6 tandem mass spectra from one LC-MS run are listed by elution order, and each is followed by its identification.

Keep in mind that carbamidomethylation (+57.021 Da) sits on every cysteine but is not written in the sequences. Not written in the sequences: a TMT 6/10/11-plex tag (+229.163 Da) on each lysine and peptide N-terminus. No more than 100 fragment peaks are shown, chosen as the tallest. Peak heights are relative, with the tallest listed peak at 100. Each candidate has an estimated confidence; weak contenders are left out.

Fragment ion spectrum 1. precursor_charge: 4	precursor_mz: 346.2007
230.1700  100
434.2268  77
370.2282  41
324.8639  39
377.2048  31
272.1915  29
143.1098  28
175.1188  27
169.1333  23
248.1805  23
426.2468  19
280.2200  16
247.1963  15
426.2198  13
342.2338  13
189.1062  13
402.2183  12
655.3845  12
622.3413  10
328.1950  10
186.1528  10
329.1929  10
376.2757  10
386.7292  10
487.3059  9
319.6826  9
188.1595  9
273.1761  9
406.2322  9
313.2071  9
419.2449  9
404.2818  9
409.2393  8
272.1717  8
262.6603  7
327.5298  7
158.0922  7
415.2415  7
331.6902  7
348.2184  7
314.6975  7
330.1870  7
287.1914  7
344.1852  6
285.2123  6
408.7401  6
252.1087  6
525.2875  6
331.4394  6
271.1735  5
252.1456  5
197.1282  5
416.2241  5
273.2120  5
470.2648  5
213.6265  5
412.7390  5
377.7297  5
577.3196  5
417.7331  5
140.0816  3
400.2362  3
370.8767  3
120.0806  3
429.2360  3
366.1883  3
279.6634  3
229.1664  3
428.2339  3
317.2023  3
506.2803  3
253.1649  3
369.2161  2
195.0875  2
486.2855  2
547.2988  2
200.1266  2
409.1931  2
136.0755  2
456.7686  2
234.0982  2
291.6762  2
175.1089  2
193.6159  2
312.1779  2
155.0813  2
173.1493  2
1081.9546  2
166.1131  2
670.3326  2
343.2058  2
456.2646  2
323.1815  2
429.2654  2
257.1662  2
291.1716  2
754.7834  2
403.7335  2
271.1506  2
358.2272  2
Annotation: 175.1188 [y1] | 272.1717 [y2] | 329.1929 [y3] | 426.2468 [y4] | 213.6265 [y4^2] | 291.6762 [y5^2] | 348.2184 [y6^2] | 412.7390 [y7^2] | 327.5298 [y8^3] | 287.1914 [b1] | 402.2183 [b2] | 279.6634 [b3^2] | 344.1852 [b4^2] | 370.8767 [b8^3] | 158.0922 [y1-17] | 403.7335 [y7-18^2] | 271.1506 [b3-17^2] | 670.3326 [b4-17] | 470.2648 [b6-17^2] | 547.2988 [b8-17^2] | 230.1700 [intact tag]
Suggested sequence: GDRELRPGPR - very high
Modified residues: only the fixed ones | Explained intensity: 26% | Bond coverage: 9 of 9 | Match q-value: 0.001

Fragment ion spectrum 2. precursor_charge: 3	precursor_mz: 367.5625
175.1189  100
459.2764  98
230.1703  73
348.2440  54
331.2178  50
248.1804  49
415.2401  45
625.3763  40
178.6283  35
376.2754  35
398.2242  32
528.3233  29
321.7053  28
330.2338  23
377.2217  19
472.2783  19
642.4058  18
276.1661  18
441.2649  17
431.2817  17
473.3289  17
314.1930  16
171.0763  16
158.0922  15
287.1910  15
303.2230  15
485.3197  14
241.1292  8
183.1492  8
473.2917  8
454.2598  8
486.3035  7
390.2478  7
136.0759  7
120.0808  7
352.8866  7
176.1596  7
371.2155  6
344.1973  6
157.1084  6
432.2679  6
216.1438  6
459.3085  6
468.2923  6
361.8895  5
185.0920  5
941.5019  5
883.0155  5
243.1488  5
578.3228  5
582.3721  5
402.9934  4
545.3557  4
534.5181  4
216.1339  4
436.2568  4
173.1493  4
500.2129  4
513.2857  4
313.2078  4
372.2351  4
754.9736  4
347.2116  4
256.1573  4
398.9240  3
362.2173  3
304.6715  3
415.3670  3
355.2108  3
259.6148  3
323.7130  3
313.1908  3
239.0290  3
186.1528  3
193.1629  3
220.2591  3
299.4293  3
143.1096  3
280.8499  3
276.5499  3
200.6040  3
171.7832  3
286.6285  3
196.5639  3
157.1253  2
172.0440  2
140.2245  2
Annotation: 175.1189 [y1] | 432.2679 [y3] | 545.3557 [y4] | 642.4058 [y5] | 321.7053 [y5^2] | 331.2178 [b1] | 459.2764 [b2] | 157.1084 [y1-18] | 158.0922 [y1-17] | 313.2078 [y2-18] | 314.1930 [y2-17] | 415.2401 [y3-17] | 528.3233 [y4-17] | 625.3763 [y5-17] | 313.1908 [y5-17^2] | 377.2217 [y6-17^2] | 441.2649 [b2-18] | 303.2230 [a1] | 431.2817 [a2] | 361.8895 [precursor-17^3] | 468.2923 [internal-PLTR] | 230.1703 [intact tag]
Suggested sequence: TQPLTRR - high
Modified residues: only the fixed ones | Explained intensity: 52% | Bond coverage: 5 of 6 | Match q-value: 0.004

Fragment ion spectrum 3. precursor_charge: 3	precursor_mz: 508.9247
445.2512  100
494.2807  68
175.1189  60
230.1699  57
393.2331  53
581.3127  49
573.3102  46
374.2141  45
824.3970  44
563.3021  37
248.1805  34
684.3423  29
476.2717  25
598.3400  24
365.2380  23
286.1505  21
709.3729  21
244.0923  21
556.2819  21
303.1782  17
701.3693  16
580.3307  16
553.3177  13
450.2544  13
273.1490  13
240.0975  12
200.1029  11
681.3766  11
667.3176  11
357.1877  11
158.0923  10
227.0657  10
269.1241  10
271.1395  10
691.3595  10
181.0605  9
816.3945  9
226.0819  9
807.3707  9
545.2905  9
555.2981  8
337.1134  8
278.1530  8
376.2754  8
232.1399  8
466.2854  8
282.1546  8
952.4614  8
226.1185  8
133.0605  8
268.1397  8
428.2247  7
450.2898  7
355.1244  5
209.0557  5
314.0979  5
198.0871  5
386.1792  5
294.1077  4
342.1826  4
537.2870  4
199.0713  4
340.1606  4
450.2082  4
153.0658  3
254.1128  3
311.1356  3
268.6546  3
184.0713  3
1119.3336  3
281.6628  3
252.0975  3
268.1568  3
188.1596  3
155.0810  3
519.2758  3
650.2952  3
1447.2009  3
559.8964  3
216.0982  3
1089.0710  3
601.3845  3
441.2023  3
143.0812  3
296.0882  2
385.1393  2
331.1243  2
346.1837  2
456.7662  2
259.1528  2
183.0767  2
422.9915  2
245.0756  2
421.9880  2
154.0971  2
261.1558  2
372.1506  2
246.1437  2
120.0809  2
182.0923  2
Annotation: 175.1189 [y1] | 303.1782 [y2] | 374.2141 [y3] | 445.2512 [y4] | 573.3102 [y5] | 701.3693 [y6] | 816.3945 [y7] | 393.2331 [b1] | 494.2807 [b2] | 581.3127 [b3] | 709.3729 [b4] | 824.3970 [b5] | 952.4614 [b6] | 158.0923 [y1-17] | 286.1505 [y2-17] | 357.1877 [y3-17] | 428.2247 [y4-17] | 556.2819 [y5-17] | 684.3423 [y6-17] | 476.2717 [b2-18] | 563.3021 [b3-18] | 691.3595 [b4-18] | 807.3707 [b5-17] | 365.2380 [a1] | 466.2854 [a2] | 553.3177 [a3] | 681.3766 [a4] | 143.0812 [internal-AA] | 198.0871 [internal-SQ-18] | 200.1029 [internal-QA] | 216.0982 [internal-SQ] | 244.0923 [internal-QD] | 271.1395 [internal-QAA] | 331.1243 [internal-SQD] | 372.1506 [internal-QDQ] | 230.1699 [intact tag]
Suggested sequence: YTSQDQQAAQR - very high
Modified residues: only the fixed ones | Explained intensity: 70% | Bond coverage: 10 of 10 | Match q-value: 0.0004

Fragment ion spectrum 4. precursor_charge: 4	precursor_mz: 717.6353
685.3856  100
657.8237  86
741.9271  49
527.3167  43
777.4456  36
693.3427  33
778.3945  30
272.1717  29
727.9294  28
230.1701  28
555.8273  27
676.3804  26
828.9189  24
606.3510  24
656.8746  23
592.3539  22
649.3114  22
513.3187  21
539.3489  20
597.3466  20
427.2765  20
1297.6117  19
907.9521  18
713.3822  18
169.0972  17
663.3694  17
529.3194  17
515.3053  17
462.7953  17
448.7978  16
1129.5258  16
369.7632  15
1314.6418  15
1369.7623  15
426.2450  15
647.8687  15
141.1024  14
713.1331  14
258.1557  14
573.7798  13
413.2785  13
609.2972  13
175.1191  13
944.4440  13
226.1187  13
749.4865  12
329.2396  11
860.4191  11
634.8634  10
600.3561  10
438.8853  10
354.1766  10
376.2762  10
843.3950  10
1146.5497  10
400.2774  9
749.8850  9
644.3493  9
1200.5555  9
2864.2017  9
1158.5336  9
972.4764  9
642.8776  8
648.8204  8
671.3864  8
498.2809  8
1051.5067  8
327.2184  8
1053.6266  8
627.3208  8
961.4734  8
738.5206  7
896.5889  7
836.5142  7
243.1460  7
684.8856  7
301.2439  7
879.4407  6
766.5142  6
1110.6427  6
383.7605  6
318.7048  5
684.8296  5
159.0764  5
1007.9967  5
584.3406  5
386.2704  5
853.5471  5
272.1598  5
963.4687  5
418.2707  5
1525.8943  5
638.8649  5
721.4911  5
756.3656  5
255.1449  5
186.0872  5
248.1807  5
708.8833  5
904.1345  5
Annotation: 175.1191 [y1] | 272.1717 [y2] | 515.3053 [y4] | 258.1557 [y4^2] | 644.3493 [y5] | 860.4191 [y7] | 961.4734 [y8] | 1146.5497 [y10] | 573.7798 [y10^2] | 609.2972 [y11^2] | 1314.6418 [y12] | 657.8237 [y12^2] | 438.8853 [y12^3] | 693.3427 [y13^2] | 749.8850 [y14^2] | 778.3945 [y15^2] | 828.9189 [y16^2] | 879.4407 [y17^2] | 907.9521 [y18^2] | 972.4764 [y19^2] | 1007.9967 [y20^2] | 1051.5067 [y21^2] | 386.2704 [b1] | 327.2184 [b4^2] | 766.5142 [b5] | 383.7605 [b5^2] | 853.5471 [b6] | 427.2765 [b6^2] | 462.7953 [b7^2] | 1053.6266 [b8] | 527.3167 [b8^2] | 1110.6427 [b9] | 555.8273 [b9^2] | 606.3510 [b10^2] | 656.8746 [b11^2] | 1369.7623 [b12] | 685.3856 [b12^2] | 741.9271 [b13^2] | 777.4456 [b14^2] | 255.1449 [y2-17] | 498.2809 [y4-17] | 627.3208 [y5-17] | 756.3656 [y6-17] | 843.3950 [y7-17] | 944.4440 [y8-17] | 1129.5258 [y10-17] | 1200.5555 [y11-17] | 1297.6117 [y12-17] | 648.8204 [y12-18^2] | 649.3114 [y12-17^2] | 684.8296 [y13-17^2] | 963.4687 [y19-18^2] | 539.3489 [b3-17] | 318.7048 [b4-17^2] | 749.4865 [b5-17] | 836.5142 [b6-17] | 418.2707 [b6-18^2] | 597.3466 [b10-18^2] | 647.8687 [b11-18^2] | 676.3804 [b12-18^2] | 738.5206 [a5] | 713.1331 [precursor-18^4] | 713.3822 [precursor-17^4] | 141.1024 [internal-AP-28] | 159.0764 [internal-SA] | 169.0972 [internal-AP] | 186.0872 [internal-GQ] | 226.1187 [internal-PAG] | 272.1598 [internal-LSA] | 354.1766 [internal-PAGQ] | 230.1701 [intact tag]
Suggested sequence: RLGPLSAEGTTGLAPAGQTSEESRPR - very high
Modified residues: only the fixed ones | Explained intensity: 79% | Bond coverage: 20 of 25 | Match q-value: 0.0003

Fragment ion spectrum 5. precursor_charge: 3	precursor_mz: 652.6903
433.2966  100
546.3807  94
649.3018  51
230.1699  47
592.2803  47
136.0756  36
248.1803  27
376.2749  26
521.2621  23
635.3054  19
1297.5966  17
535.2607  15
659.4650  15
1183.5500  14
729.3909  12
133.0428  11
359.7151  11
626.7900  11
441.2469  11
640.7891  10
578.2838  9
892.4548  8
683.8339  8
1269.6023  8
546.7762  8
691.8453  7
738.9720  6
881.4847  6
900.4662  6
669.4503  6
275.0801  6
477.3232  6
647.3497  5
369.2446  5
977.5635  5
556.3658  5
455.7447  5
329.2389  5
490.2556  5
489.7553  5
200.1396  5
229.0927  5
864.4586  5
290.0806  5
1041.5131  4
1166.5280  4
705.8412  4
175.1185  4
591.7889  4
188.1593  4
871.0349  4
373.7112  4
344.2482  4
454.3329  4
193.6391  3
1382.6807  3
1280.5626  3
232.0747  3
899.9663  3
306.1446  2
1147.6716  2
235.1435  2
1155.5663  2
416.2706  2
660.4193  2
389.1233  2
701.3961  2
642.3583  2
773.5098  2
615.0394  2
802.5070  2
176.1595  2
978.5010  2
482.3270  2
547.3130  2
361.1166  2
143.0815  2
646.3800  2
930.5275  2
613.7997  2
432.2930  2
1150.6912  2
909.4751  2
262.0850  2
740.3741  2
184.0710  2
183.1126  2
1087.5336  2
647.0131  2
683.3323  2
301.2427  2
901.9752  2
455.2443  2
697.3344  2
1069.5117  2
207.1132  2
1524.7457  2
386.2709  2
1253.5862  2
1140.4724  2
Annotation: 376.2749 [y1] | 433.2966 [y2] | 546.3807 [y3] | 659.4650 [y4] | 773.5098 [y5] | 386.2709 [b1] | 193.6391 [b1^2] | 373.7112 [b4^2] | 909.4751 [b5] | 455.2443 [b5^2] | 1069.5117 [b6] | 535.2607 [b6^2] | 1183.5500 [b7] | 592.2803 [b7^2] | 1297.5966 [b8] | 649.3018 [b8^2] | 705.8412 [b9^2] | 416.2706 [y2-17] | 482.3270 [b2-17] | 642.3583 [b3-17] | 729.3909 [b4-17] | 892.4548 [b5-17] | 1166.5280 [b7-17] | 1280.5626 [b8-17] | 640.7891 [b8-17^2] | 697.3344 [b9-17^2] | 881.4847 [a5] | 1041.5131 [a6] | 1155.5663 [a7] | 1269.6023 [a8] | 647.0131 [precursor-17^3] | 229.0927 [internal-NN] | 275.0801 [internal-CN] | 389.1233 [internal-CNN] | 133.0428 [immonium C(cam)] | 136.0756 [immonium Y] | 230.1699 [intact tag]
Suggested sequence: RICSYCNNILGK - very high
Modified residues: only the fixed ones | Explained intensity: 65% | Bond coverage: 9 of 11 | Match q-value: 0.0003

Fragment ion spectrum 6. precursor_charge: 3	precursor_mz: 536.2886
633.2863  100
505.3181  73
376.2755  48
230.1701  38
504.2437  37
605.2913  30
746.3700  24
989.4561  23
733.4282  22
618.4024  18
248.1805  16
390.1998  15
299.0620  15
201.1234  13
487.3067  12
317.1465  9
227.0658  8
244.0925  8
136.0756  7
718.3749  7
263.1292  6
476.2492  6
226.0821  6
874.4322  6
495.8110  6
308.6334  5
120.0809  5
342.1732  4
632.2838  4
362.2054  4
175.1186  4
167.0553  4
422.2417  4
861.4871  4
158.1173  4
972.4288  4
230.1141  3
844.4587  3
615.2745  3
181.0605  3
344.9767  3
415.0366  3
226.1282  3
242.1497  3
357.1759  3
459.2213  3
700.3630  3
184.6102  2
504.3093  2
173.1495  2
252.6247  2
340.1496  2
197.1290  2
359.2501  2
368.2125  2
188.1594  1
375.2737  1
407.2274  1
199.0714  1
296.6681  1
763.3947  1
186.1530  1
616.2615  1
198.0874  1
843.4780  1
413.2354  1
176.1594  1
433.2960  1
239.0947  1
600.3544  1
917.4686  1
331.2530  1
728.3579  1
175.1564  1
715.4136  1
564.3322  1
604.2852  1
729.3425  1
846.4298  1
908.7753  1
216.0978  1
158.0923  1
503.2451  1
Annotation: 376.2755 [y1] | 505.3181 [y2] | 618.4024 [y3] | 733.4282 [y4] | 861.4871 [y5] | 390.1998 [b1] | 504.2437 [b2] | 633.2863 [b3] | 746.3700 [b4] | 874.4322 [b5] | 989.4561 [b6] | 359.2501 [y1-17] | 487.3067 [y2-18] | 715.4136 [y4-18] | 843.4780 [y5-18] | 844.4587 [y5-17] | 422.2417 [y5-18^2] | 615.2745 [b3-18] | 616.2615 [b3-17] | 728.3579 [b4-18] | 729.3425 [b4-17] | 972.4288 [b6-17] | 362.2054 [a1] | 476.2492 [a2] | 605.2913 [a3] | 718.3749 [a4] | 846.4298 [a5] | 216.0978 [internal-NE-28] | 226.0821 [internal-NE-18] | 242.1497 [internal-LQ] | 244.0925 [internal-NE] | 357.1759 [internal-NEL] | 230.1701 [intact tag]
Suggested sequence: CNELQDIEK - very high
Modified residues: only the fixed ones | Explained intensity: 75% | Bond coverage: 8 of 8 | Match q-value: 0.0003

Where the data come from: The sample was prepared from Homo sapiens. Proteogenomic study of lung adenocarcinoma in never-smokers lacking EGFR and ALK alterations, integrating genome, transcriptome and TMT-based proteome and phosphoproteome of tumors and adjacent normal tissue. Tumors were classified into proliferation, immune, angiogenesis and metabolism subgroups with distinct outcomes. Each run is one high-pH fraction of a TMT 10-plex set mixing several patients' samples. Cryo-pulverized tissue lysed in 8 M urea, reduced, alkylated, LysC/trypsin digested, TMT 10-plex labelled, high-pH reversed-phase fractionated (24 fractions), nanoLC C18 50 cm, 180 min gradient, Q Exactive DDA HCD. Experimental condition: material: lung tissue; clinical group: never-smoker lung adenocarcinoma without EGFR or ALK alteration; extract: tryptic peptides, high-pH reversed-phase fraction, global proteome; fraction: 20. The protease here was trypsin. MS instrument: Q Exactive | fragmentation: HCD.